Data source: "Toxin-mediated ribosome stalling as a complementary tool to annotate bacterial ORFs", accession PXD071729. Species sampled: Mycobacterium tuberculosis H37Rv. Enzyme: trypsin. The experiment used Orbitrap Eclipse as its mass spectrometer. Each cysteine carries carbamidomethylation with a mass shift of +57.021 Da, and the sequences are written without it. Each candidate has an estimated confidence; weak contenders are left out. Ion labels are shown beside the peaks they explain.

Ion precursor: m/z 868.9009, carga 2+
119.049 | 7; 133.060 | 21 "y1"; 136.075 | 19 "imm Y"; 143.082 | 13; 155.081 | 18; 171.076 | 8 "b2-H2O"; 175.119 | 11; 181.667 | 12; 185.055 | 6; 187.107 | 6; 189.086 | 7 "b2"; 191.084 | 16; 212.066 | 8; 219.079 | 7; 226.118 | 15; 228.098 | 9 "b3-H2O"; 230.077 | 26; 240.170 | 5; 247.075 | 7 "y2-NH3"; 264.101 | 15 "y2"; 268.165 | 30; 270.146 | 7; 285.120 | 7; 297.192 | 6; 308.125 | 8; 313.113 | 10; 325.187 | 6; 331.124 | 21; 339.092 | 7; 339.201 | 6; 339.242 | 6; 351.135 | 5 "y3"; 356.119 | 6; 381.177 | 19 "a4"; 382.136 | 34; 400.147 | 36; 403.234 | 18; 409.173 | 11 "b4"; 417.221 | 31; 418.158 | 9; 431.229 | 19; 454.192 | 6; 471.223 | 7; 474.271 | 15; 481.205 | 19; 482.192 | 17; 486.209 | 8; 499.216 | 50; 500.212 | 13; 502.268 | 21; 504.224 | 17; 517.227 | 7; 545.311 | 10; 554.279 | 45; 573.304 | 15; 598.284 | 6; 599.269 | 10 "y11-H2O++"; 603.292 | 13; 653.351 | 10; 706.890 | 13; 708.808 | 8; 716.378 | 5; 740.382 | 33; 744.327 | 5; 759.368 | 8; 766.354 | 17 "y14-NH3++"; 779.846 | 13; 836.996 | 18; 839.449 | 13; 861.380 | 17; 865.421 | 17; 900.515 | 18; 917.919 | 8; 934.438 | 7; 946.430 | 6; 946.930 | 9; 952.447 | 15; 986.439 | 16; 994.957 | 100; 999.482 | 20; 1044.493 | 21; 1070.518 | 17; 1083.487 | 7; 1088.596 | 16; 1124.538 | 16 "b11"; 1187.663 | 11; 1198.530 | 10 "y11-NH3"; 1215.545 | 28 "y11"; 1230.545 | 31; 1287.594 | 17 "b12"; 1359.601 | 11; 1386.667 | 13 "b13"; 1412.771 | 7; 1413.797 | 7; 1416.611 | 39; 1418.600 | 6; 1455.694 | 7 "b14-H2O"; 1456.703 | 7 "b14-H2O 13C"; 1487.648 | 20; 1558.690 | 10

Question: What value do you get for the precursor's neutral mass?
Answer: Subtract 1.00728 from the m/z and multiply the result by 2: 1735.787 Da.

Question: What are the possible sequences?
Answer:
* TSGYLPGPHDVYVSMN [99%]